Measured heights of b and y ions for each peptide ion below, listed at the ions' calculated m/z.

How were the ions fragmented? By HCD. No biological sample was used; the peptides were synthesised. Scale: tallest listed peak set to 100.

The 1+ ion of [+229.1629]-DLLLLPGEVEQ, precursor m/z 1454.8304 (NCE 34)
147.076 1 y1
345.197 24 b1
458.281 27 b2
571.365 66 b3
658.304 17 y6
684.449 100 b4
771.388 3 y7
797.533 54 b5
951.608 1 b7
1080.650 4 b8
1179.719 2 b9
1308.761 1 b10

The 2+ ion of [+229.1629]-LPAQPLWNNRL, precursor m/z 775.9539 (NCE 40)
288.203 4 y2
343.254 100 b1
402.246 6 y3
440.307 6 b2
511.344 18 b3
516.289 8 y4
639.403 35 b4
702.368 13 y5
710.407 3 b10++
815.452 4 y6
849.540 10 b6
912.505 39 y7
1040.564 5 y8
1111.601 10 y9
1208.653 86 y10

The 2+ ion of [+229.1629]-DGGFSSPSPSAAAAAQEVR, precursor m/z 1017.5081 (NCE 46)
175.119 100 y1
274.187 84 y2
345.197 90 b1
402.219 42 b2
403.230 9 y3
459.240 85 b3
531.289 8 y4
602.326 13 y5
606.308 64 b4
673.363 8 y6
693.341 52 b5
744.400 12 y7
780.373 61 b6
815.437 13 y8
886.474 9 y9
964.457 30 b8
973.506 5 y10
1070.559 16 y11
1157.591 5 y12
1254.644 16 y13
1341.676 5 y14

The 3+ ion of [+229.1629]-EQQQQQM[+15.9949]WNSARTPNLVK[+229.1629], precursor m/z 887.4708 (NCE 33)
359.213 62 b1
376.276 100 y1
400.266 8 y5++
475.344 23 y2
487.271 31 b2
528.840 8 y7++
564.359 23 y8++
588.428 8 y3
607.875 15 y9++
615.330 23 b3
664.896 15 y10++
743.389 31 b4
757.936 23 y11++
799.524 77 y5
831.453 8 y12++
871.447 31 b5
880.920 15 b12++
900.572 31 y6
999.506 23 b6
1151.600 8 y17++

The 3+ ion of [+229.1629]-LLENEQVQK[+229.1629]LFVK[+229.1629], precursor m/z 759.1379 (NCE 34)
343.254 100 b1
376.276 100 y1
475.344 50 y2
610.910 50 y6++
622.413 50 y3
735.497 50 y4
770.959 100 b9++
827.501 50 b10++
967.080 50 y12++

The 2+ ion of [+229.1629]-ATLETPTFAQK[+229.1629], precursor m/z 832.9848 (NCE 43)
301.207 90 b1
376.276 61 y1
402.255 100 b2
504.334 29 y2
515.339 44 b3
575.371 25 y3
644.382 71 b4
722.440 14 y4
745.429 25 b5
823.488 5 y5
842.482 1 b6
920.540 24 y6
943.530 5 b7
1021.588 5 y7
1090.598 3 b8
1150.631 2 y8
1161.635 2 b9
1263.715 1 y9

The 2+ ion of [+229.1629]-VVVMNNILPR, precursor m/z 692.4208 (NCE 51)
175.119 47 y1
272.172 33 y2
329.239 99 b1
385.256 5 y3
428.307 100 b2
498.340 3 y4
527.375 89 b3
612.383 2 y5
658.416 38 b4
726.426 1 y6
772.459 25 b5
886.502 7 b6
1055.603 1 y9

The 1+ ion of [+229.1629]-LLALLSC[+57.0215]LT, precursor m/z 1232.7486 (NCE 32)
343.254 42 b1
456.338 57 b2
527.375 100 b3
640.460 98 b4
753.544 56 b5
840.576 25 b6
1000.606 16 b7
1113.690 9 b8

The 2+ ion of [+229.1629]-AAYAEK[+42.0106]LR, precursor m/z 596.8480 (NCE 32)
175.119 100 y1
288.203 7 y2
301.207 64 b1
372.244 40 b2
453.250 17 b6++
458.309 41 y3
509.792 3 b7++
535.308 21 b3
606.345 18 b4
658.388 9 y5
735.387 27 b5
821.452 12 y6
892.489 20 y7
905.493 24 b6
1018.577 13 b7

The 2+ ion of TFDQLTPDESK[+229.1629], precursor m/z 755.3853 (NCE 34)
249.123 17 b2
364.150 12 b3
376.276 15 y1
402.719 4 y5++
453.243 1 y6++
463.308 15 y2
492.209 6 b4
592.350 21 y3
605.293 4 b5
707.377 10 y4
804.430 100 y5
905.478 27 y6
1018.562 6 y7

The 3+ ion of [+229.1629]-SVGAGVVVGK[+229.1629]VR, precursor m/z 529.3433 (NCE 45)
175.119 37 y1
274.187 4 y2
317.202 32 b1
344.737 4 y4++
394.271 3 y5++
416.271 14 b2
443.805 5 y6++
473.292 28 b3
493.340 1 y7++
521.850 4 y8++
544.329 30 b4
557.369 4 y9++
585.880 11 y10++
601.351 100 b5
631.445 4 y3
635.414 6 y11++
656.921 3 b10++
688.467 18 y4
700.419 46 b6
787.535 22 y5
799.488 16 b7
886.604 23 y6
898.556 5 b8
955.577 3 b9
985.672 6 y7
1042.693 15 y8
1113.731 9 y9
1170.752 21 y10
1269.820 3 y11

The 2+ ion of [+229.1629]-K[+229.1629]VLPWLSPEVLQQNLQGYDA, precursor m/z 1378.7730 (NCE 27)
425.167 2 y4
553.225 19 y5
587.428 15 b1
666.309 12 y6
686.497 26 b2
780.352 10 y7
799.581 100 b3
804.500 17 b10++
861.042 15 b11++
896.633 3 b4
908.411 13 y8
925.071 21 b12++
989.101 32 b13++
1036.469 14 y9
1046.122 41 b14++
1082.713 21 b5
1102.664 62 b15++
1149.553 10 y10
1166.693 71 b16++
1195.204 29 b17++
1195.797 67 b6
1248.622 3 y11
1276.736 35 b18++
1282.829 59 b7
1334.249 41 b19++
1474.717 13 y13
1508.924 8 b9
1561.749 5 y14
1607.993 15 b10
1721.077 9 b11
1849.135 4 b12
1957.965 3 y17
1977.194 3 b13

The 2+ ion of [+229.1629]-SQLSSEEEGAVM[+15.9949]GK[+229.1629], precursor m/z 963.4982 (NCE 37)
317.202 47 b1
376.276 30 y1
433.297 73 y2
445.261 100 b2
558.345 62 b3
580.333 13 y3
645.377 48 b4
679.401 6 y4
732.409 24 b5
750.438 2 y5
807.460 10 y6
861.452 47 b6
936.502 5 y7
990.494 43 b7
1065.545 4 y8
1119.537 44 b8
1176.558 38 b9
1247.595 60 b10
1281.619 3 y10
1346.664 32 b11
1368.651 5 y11
1481.735 2 y12

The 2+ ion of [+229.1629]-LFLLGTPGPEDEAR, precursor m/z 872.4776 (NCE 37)
175.119 35 y1
246.156 54 y2
343.254 94 b1
375.199 69 y3
435.701 1 y8++
490.226 21 y4
490.323 100 b2
603.407 93 b3
716.321 9 y6
716.491 51 b4
773.342 10 y7
773.512 45 b5
870.395 80 y8
874.560 50 b6
971.443 10 y9
1028.464 65 y10
1141.548 47 y11
1254.632 30 y12
1369.756 5 b11
1401.701 45 y13
1498.799 3 b12